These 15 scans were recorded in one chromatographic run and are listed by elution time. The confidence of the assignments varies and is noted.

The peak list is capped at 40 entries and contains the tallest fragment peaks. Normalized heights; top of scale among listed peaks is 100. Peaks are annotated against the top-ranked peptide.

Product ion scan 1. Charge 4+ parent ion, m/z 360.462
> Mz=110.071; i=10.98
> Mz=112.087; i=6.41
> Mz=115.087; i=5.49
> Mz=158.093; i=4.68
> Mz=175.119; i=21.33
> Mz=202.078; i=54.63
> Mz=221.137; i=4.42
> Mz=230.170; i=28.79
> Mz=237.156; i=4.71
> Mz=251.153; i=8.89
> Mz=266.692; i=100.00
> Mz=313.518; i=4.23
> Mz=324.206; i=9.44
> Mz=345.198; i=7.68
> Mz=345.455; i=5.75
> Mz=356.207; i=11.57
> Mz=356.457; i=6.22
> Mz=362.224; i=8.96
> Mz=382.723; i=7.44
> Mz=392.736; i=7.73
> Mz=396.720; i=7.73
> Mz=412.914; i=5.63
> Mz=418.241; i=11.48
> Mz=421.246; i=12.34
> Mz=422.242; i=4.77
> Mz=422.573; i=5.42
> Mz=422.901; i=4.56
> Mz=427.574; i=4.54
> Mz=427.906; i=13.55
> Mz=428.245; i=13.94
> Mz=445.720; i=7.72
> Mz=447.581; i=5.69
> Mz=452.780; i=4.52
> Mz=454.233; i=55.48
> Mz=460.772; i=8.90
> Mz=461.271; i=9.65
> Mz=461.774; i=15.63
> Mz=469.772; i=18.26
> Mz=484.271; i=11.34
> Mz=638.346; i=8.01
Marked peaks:
ion	m/z
y1+	175.12
y2++	266.69
y3++	324.21
y4++	392.74
y5++	421.25
y6++	469.77
y6+++	313.52
b1+	345.20
b2++	251.15
b5++	396.72
b6++	454.23
b7+++	422.24
y1-NH3+	158.09
y6-H2O++	460.77
b2-NH3+	484.27
b4-NH3+	638.35
b6-NH3++	445.72
p-NH3++++	356.21
imm. H	110.07
imm. R-NH3	112.09
whole tag	230.17
p-NH3++++ 13C	356.46
b7+++ 13C	422.57
y6-H2O++ 13C	461.27
Top candidate: (+229.16)-DRPGHDK(+229.16)R, 0.98
Formula: C55[13C]8H105N19[15N]2O17; Calculated monoisotopic mass: 1437.8206 Da; Bond coverage: 7 of 7; Measured neutral mass: 1437.819 Da; Order not fixed by the main ion series: none

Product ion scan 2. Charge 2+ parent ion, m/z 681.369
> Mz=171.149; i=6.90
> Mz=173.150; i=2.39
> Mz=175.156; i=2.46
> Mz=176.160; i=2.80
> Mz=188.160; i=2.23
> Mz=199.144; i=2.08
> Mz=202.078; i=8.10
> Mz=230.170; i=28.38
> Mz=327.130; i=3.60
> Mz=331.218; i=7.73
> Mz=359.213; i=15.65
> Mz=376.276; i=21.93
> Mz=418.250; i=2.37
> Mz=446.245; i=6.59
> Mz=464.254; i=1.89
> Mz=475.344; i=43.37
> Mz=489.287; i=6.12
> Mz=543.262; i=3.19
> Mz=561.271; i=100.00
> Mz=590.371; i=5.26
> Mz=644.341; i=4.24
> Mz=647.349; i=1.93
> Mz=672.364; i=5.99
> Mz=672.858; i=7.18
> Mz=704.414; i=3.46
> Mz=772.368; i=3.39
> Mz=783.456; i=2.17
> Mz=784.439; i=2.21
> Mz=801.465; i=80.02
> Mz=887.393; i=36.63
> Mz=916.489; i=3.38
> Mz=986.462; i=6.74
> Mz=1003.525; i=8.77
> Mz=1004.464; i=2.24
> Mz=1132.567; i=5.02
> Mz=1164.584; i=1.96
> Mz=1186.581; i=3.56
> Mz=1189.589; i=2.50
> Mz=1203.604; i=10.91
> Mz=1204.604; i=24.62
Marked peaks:
ion	m/z
y1+	376.28
y2+	475.34
y3+	590.37
y4+	704.41
y5+	801.47
y6+	916.49
y7+	1003.53
b1+	359.21
b2+	446.25
b3+	561.27
b5+	772.37
b6+	887.39
b7+	986.46
y5-H2O+	783.46
y5-NH3+	784.44
b3-H2O+	543.26
a1+	331.22
a2+	418.25
p-H2O++	672.36
p-NH3++	672.86
internal-DPN	327.13
whole tag	230.17
Top candidate: (+229.16)-ESDPNDVK(+229.16), 0.99
Formula: C52[13C]8H98N12[15N]2O21; Calculated monoisotopic mass: 1360.7240 Da; Bond coverage: 7 of 7; Measured neutral mass: 1360.723 Da; Order not fixed by the main ion series: none

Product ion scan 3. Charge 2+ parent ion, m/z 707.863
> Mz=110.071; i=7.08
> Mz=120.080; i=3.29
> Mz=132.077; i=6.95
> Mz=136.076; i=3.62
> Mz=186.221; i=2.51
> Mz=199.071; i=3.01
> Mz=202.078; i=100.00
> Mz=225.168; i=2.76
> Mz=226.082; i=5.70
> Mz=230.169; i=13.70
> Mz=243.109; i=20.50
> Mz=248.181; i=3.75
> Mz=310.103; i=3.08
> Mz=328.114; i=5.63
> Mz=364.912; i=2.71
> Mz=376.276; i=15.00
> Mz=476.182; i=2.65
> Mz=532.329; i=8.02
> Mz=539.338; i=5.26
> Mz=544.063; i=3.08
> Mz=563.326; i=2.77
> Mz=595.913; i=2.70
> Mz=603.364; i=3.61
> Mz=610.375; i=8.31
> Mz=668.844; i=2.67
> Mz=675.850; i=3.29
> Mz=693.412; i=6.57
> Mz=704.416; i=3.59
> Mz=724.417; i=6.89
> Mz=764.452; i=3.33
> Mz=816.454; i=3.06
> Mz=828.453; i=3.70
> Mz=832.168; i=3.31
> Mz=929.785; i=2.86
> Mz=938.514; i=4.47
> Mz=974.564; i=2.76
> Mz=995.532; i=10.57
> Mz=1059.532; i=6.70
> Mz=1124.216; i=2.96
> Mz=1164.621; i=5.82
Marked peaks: no assignments
Top candidate: unassigned
Measured neutral mass: 1413.711 Da

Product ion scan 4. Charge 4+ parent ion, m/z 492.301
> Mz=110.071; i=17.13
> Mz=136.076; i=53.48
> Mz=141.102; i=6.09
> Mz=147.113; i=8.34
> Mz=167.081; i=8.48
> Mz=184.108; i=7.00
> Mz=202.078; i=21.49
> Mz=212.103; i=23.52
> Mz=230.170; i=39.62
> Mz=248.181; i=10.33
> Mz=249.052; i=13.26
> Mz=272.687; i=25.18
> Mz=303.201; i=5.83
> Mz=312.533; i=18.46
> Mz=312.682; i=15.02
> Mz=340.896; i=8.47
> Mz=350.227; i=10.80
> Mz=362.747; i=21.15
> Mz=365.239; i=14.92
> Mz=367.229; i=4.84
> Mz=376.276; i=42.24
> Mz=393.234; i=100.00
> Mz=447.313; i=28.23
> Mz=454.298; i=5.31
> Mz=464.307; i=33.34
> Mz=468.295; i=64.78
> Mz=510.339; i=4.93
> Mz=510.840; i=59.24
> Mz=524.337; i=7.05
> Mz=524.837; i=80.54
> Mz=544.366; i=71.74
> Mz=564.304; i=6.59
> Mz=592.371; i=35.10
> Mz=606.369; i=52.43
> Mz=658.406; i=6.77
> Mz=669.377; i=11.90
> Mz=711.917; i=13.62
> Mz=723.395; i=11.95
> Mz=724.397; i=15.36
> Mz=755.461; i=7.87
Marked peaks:
ion	m/z
y1+	376.28
y2+	447.31
y3+	544.37
y3++	272.69
y4+	658.41
y5+	755.46
b1+	367.23
b2++	362.75
b4++	468.30
b4+++	312.53
b5++	524.84
b5+++	350.23
b6++	606.37
b8++	711.92
internal-PN-CO	184.11
internal-PN	212.10
imm. H	110.07
imm. Y	136.08
whole tag	230.17
Top candidate: (+229.16)-HK(+229.16)PNLYPNPAK(+229.16), 0.99
Formula: C83[13C]12H151N20[15N]3O21; Calculated monoisotopic mass: 1965.1769 Da; Bond coverage: 9 of 10; Measured neutral mass: 1965.175 Da; Order not fixed by the main ion series: P3-N4

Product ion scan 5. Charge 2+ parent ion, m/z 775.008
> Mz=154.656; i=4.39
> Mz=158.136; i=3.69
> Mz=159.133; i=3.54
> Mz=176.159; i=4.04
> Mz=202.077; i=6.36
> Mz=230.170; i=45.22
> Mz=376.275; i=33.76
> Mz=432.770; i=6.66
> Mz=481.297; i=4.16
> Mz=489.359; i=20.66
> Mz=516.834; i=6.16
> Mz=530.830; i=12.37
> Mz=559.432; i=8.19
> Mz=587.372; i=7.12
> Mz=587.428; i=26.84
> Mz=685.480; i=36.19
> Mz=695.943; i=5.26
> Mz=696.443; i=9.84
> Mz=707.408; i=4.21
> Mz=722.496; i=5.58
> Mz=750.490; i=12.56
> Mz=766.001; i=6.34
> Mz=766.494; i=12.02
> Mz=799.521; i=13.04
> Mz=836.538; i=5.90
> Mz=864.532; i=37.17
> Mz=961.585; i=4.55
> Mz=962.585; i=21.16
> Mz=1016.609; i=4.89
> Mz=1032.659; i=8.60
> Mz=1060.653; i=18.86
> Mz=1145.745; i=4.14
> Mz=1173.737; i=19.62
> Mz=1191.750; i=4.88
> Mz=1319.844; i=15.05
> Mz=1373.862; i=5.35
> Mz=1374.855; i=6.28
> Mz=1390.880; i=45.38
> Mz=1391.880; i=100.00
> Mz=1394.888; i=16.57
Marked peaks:
ion	m/z
y1+	376.28
y2+	489.36
y4+	685.48
y5+	799.52
y6+	962.59
b1+	587.43
b2+	750.49
b3+	864.53
b4+	961.59
b4++	481.30
b5+	1060.65
b5++	530.83
b6+	1173.74
b6++	587.37
a1+	559.43
a2+	722.50
a3+	836.54
a5+	1032.66
a6+	1145.75
p-H2O++	766.00
p-NH3++	766.49
whole tag	230.17
Top candidate: (+229.16)-K(+229.16)YNPVLK(+229.16), 0.90
Formula: C65[13C]12H128N13[15N]3O16; Calculated monoisotopic mass: 1548.0008 Da; Bond coverage: 6 of 6; Measured neutral mass: 1548.001 Da; Order not fixed by the main ion series: none

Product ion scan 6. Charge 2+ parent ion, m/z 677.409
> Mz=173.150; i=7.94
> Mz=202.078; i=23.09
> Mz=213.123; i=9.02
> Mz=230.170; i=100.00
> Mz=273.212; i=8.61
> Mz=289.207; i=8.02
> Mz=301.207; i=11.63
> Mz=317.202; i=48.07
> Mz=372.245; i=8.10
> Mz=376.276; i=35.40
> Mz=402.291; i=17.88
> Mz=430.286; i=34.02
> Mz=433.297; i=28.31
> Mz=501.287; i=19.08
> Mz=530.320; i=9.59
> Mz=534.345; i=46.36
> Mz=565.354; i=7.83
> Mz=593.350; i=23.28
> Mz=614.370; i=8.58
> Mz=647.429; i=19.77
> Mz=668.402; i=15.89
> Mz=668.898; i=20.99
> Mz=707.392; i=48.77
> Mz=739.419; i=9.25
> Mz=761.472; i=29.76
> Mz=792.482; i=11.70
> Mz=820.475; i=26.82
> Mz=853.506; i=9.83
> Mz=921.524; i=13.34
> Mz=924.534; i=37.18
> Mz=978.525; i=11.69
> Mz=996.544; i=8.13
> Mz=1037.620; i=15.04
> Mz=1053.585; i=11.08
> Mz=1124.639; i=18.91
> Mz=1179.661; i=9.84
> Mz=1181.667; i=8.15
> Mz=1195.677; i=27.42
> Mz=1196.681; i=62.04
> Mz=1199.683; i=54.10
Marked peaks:
ion	m/z
y1+	376.28
y2+	433.30
y3+	534.35
y4+	647.43
y5+	761.47
y6+	924.53
y7+	1037.62
b1+	317.20
b2+	430.29
b3+	593.35
b4+	707.39
b5+	820.48
b6+	921.52
a1+	289.21
a2+	402.29
a3+	565.35
a5+	792.48
p-H2O++	668.40
p-NH3++	668.90
whole tag	230.17
Top candidate: (+229.16)-SIYNITGK(+229.16), 0.99
Formula: C56[13C]8H106N12[15N]2O17; Calculated monoisotopic mass: 1352.8069 Da; Bond coverage: 7 of 7; Measured neutral mass: 1352.803 Da; Order not fixed by the main ion series: none

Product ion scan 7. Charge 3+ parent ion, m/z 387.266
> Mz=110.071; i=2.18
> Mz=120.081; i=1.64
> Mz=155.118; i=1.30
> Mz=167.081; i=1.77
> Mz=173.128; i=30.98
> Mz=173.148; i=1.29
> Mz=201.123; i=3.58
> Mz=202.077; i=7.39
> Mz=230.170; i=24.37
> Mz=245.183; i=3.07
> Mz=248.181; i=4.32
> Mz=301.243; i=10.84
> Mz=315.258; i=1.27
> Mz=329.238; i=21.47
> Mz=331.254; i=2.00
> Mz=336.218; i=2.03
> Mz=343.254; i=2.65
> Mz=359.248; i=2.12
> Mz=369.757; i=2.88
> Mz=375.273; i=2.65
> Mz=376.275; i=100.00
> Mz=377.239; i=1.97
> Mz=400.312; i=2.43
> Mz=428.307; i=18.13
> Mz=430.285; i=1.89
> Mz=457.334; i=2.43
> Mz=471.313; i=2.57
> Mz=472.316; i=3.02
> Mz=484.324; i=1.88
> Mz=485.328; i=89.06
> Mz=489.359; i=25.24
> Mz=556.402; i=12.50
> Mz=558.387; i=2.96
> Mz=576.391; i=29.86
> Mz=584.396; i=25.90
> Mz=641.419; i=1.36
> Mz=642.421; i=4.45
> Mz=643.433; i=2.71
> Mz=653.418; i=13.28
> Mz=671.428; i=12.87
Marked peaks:
ion	m/z
y1+	376.28
y2+	489.36
y2++	245.18
y3+	576.39
b1+	329.24
b2+	428.31
b3+	485.33
b4+	584.40
b5+	671.43
y1-NH3+	359.25
b5-H2O+	653.42
a1+	301.24
a2+	400.31
a3+	457.33
a4+	556.40
a5+	643.43
internal-SL-CO	173.13
internal-SL	201.12
whole tag	230.17
Top candidate: (+229.16)-VVGVSLK(+229.16), 0.95
Formula: C48[13C]8H100N10[15N]2O13; Calculated monoisotopic mass: 1158.7742 Da; Bond coverage: 6 of 6; Measured neutral mass: 1158.776 Da; Order not fixed by the main ion series: none

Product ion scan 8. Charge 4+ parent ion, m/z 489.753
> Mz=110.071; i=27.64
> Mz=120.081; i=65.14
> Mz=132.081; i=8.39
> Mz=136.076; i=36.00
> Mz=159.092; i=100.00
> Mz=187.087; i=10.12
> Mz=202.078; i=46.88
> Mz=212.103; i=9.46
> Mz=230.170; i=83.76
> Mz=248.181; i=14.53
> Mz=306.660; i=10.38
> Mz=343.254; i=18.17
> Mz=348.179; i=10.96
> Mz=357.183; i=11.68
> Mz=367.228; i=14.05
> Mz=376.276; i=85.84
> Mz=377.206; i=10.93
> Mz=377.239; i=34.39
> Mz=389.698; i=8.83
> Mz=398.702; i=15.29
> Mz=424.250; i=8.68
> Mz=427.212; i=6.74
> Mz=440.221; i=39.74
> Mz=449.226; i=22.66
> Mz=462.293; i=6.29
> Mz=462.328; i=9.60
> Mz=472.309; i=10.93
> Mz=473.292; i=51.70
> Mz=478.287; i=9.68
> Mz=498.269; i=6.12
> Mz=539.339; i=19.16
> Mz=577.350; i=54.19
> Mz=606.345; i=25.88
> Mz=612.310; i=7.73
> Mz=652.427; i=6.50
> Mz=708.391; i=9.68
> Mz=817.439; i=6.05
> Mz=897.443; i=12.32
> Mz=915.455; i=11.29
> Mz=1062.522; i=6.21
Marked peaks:
ion	m/z
y1+	376.28
y3+	577.35
y4+	708.39
b1+	367.23
b2+	498.27
b3+	612.31
b3++	306.66
b4++	357.18
b6+	915.46
b7+	1062.52
y2-H2O+	472.31
y2-NH3+	473.29
b4-H2O++	348.18
b5-H2O++	398.70
b6-H2O+	897.44
b6-H2O++	449.23
imm. H	110.07
imm. F	120.08
imm. W	159.09
whole tag	230.17
Top candidate: (+229.16)-HMNTTTFWMSNK(+229.16), 0.98
Formula: C81[13C]8H136N20[15N]2O23S2; Calculated monoisotopic mass: 1954.9799 Da; Bond coverage: 9 of 11; Measured neutral mass: 1954.983 Da; Order not fixed by the main ion series: S10-N11

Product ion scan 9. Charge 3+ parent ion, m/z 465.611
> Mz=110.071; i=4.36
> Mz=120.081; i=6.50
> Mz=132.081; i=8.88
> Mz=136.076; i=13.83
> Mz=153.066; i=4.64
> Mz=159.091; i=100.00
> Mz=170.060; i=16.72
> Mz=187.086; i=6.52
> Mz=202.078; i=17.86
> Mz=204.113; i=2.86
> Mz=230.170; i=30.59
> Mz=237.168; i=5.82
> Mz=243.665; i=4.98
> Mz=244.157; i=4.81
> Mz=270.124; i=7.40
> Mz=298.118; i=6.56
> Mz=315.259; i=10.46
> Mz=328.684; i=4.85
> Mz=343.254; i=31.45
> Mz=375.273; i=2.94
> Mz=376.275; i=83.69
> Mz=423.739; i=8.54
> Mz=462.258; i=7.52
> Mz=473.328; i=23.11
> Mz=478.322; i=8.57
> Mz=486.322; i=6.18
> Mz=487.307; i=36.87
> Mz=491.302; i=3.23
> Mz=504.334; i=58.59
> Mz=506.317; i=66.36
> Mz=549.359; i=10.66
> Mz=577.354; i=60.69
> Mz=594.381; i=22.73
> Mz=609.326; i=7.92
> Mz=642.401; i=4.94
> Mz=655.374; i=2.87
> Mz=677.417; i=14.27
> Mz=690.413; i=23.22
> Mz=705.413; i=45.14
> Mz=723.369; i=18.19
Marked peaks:
ion	m/z
y1+	376.28
y2+	504.33
y3+	690.41
b1+	343.25
b2+	506.32
b3+	577.35
b4+	705.41
y2-H2O+	486.32
y2-NH3+	487.31
y2-NH3++	244.16
a1+	315.26
a2+	478.32
a3+	549.36
a4+	677.42
imm. Y	136.08
imm. W	159.09
whole tag	230.17
Top candidate: (+229.16)-LYAQWQK(+229.16), 0.95
Formula: C61[13C]8H105N13[15N]2O15; Calculated monoisotopic mass: 1393.8124 Da; Bond coverage: 6 of 6; Measured neutral mass: 1393.811 Da; Order not fixed by the main ion series: none

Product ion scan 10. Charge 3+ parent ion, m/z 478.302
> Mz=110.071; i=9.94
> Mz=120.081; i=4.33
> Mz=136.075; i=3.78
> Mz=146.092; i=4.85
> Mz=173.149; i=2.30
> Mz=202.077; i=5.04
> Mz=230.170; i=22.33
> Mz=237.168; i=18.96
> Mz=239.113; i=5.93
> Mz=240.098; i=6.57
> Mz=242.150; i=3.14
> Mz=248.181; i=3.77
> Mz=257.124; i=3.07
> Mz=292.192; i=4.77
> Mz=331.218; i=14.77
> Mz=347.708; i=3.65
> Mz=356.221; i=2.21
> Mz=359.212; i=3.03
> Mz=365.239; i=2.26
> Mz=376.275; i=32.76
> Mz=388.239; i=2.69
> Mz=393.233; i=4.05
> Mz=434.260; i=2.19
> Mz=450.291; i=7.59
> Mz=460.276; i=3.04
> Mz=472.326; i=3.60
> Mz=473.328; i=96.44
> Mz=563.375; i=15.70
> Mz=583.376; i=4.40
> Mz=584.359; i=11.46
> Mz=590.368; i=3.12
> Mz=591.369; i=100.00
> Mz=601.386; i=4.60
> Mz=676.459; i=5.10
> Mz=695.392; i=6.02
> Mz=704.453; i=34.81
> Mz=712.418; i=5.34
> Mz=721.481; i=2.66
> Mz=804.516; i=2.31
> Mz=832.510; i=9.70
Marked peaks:
ion	m/z
y1+	376.28
y2+	473.33
y2++	237.17
y3+	601.39
b1+	331.22
b3+	591.37
b4+	704.45
b5+	832.51
y3-H2O+	583.38
y3-NH3+	584.36
y4-NH3+	712.42
b2-H2O+	460.28
a2+	450.29
a3+	563.38
a4+	676.46
a5+	804.52
internal-IQ	242.15
internal-QQ	257.12
imm. F	120.08
whole tag	230.17
Top candidate: (+229.16)-TFLIQQPK(+229.16), 0.95
Formula: C62[13C]8H115N13[15N]2O16; Calculated monoisotopic mass: 1431.8855 Da; Bond coverage: 6 of 7; Measured neutral mass: 1431.884 Da; Order not fixed by the main ion series: F2-L3

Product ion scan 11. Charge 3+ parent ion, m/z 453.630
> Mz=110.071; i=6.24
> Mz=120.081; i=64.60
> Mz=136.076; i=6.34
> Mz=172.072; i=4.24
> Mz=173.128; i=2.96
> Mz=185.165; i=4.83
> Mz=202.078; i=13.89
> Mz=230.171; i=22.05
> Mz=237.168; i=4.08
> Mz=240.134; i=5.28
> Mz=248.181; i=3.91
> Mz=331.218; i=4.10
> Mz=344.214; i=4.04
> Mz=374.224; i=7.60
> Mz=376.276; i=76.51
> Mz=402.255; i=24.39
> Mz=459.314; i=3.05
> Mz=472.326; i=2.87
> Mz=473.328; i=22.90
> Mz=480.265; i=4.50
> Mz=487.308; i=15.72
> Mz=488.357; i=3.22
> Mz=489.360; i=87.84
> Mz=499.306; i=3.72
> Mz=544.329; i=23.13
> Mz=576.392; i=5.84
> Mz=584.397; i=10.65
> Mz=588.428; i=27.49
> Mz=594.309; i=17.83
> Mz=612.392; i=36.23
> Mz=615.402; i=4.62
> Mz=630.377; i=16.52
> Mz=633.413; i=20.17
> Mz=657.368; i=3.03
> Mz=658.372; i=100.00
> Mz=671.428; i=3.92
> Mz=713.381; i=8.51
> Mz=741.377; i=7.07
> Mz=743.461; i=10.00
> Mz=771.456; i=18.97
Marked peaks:
ion	m/z
y1+	376.28
y2+	489.36
y3+	588.43
b2+	374.22
b3+	487.31
b4+	544.33
b5+	658.37
b6+	771.46
a3+	459.31
a5+	630.38
a6+	743.46
internal-GN	172.07
whole tag	230.17
Top candidate: (+229.16)-GSLGNIVLK(+229.16), 0.98
Formula: C56[13C]8H113N13[15N]2O16; Calculated monoisotopic mass: 1357.8699 Da; Bond coverage: 7 of 8; Measured neutral mass: 1357.868 Da; Order not fixed by the main ion series: G1-S2

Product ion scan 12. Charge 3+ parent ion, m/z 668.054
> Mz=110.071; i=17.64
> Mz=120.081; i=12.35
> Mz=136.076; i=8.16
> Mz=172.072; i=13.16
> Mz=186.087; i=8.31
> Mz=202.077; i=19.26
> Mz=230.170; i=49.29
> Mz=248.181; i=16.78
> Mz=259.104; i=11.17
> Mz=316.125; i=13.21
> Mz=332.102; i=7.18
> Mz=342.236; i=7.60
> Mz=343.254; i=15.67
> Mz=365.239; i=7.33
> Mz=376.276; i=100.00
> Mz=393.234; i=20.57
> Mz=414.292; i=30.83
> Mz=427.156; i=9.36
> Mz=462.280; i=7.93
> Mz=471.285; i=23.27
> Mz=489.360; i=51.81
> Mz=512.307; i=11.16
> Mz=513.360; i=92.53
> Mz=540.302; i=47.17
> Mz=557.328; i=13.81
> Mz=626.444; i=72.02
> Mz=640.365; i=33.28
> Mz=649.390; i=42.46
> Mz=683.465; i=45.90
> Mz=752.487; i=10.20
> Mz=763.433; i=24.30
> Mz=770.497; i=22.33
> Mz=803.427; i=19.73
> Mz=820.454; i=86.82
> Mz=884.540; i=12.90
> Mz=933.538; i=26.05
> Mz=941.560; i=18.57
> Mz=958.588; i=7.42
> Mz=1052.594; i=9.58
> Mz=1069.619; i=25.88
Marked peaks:
ion	m/z
y1+	376.28
y2+	489.36
y3+	649.39
y4+	763.43
y5+	820.45
y6+	933.54
b1+	343.25
b2+	414.29
b3+	513.36
b4+	626.44
b5+	683.47
b6+	770.50
b7+	884.54
b8+	941.56
b9+	1069.62
y5-NH3+	803.43
b6-H2O+	752.49
b9-NH3+	1052.59
internal-NG	172.07
internal-GQ	186.09
internal-GSN	259.10
internal-GSNG	316.13
internal-GNC(+57.02)	332.10
whole tag	230.17
Top candidate: (+229.16)-IAVIGSNGQLGNC(+57.02)IK(+229.16), 0.99
Formula: C81[13C]8H154N22[15N]2O25S; Calculated monoisotopic mass: 2001.1447 Da; Bond coverage: 14 of 14; Measured neutral mass: 2001.140 Da; Order not fixed by the main ion series: none

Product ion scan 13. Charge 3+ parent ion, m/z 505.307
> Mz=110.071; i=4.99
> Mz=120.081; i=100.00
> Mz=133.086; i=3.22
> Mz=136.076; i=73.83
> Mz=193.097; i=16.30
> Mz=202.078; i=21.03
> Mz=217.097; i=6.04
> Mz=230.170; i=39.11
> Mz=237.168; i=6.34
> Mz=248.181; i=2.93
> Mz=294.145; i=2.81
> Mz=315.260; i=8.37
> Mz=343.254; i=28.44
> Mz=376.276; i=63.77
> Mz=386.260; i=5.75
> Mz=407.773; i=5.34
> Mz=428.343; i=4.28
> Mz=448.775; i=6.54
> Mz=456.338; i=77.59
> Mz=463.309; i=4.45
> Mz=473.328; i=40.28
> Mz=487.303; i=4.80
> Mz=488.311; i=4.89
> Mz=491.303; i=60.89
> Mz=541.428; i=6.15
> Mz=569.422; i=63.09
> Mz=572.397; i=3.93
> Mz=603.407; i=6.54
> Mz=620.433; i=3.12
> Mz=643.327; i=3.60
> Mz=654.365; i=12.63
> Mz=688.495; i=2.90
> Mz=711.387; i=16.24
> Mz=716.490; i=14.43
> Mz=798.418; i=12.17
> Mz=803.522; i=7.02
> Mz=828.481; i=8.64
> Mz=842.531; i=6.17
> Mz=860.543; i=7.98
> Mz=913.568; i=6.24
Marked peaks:
ion	m/z
y1+	376.28
y2+	491.30
y3+	654.37
y4+	711.39
y5+	798.42
b1+	343.25
b2+	456.34
b3+	569.42
b4+	716.49
b5+	803.52
b6+	860.54
b6-H2O+	842.53
a1+	315.26
a2+	428.34
a3+	541.43
a4+	688.50
imm. F	120.08
imm. Y	136.08
whole tag	230.17
Top candidate: (+229.16)-ILIFSGYDK(+229.16), 0.98
Formula: C67[13C]8H118N12[15N]2O18; Calculated monoisotopic mass: 1512.8958 Da; Bond coverage: 8 of 8; Measured neutral mass: 1512.899 Da; Order not fixed by the main ion series: none

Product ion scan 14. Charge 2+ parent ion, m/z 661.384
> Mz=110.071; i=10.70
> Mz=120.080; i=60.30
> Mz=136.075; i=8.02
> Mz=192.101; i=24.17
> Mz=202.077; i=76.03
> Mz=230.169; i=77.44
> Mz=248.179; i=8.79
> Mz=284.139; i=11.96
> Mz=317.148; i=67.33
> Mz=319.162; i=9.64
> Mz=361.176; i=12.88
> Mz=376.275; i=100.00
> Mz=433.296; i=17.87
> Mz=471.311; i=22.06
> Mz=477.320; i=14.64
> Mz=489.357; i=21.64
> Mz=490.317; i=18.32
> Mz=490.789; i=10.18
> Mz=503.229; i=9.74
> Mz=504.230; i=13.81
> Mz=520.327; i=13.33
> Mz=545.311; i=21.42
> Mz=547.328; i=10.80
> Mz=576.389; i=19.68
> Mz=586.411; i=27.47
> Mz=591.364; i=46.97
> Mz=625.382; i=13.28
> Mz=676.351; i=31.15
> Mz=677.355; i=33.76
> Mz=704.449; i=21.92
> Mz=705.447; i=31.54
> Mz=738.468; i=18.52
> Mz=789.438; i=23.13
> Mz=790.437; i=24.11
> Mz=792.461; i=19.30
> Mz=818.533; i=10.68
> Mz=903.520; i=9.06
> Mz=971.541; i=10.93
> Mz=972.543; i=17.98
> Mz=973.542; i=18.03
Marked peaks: no assignments
Top candidate: not identified
Measured neutral mass: 1320.753 Da

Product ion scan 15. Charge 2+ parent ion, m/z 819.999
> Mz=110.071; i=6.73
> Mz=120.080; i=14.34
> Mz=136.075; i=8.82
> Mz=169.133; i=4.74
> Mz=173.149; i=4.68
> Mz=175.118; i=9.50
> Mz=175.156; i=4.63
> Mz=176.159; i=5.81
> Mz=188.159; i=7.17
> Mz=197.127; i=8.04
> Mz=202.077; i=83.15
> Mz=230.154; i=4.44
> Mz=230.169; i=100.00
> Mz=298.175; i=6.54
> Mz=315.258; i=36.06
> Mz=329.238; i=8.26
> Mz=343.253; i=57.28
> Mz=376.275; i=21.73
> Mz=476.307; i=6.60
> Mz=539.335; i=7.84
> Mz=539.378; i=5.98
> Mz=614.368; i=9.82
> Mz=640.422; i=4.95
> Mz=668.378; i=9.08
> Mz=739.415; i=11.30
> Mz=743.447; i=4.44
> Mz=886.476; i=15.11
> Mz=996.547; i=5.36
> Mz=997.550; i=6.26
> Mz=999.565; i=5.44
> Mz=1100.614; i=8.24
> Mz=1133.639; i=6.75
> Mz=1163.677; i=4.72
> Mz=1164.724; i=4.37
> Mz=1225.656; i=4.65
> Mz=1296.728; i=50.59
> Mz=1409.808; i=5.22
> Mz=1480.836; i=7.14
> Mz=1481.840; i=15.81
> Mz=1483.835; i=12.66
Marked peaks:
ion	m/z
y1+	376.28
y2+	539.34
y3+	668.38
y4+	739.42
y5+	886.48
y6+	999.57
y7+	1100.61
y9+	1296.73
b1+	343.25
b3+	539.38
b4+	640.42
a1+	315.26
internal-PV-CO	169.13
internal-PV	197.13
internal-PVT	298.18
imm. F	120.08
imm. Y	136.08
whole tag	230.17
Top candidate: (+229.16)-IPVTLFAEYK(+229.16), 0.98
Formula: C74[13C]8H129N13[15N]2O19; Calculated monoisotopic mass: 1637.9798 Da; Bond coverage: 8 of 9; Measured neutral mass: 1637.983 Da; Order not fixed by the main ion series: P2-V3

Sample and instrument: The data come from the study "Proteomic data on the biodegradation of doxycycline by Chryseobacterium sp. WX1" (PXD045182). The origin of the sample is Chryseobacterium sp. P567. Conditions of this sample: strain: WX1; material: cells; time: 24 h; medium: doxycycline degradation medium. The proteins underwent trypsin digestion. Setup: Orbitrap Exploris 480, HCD.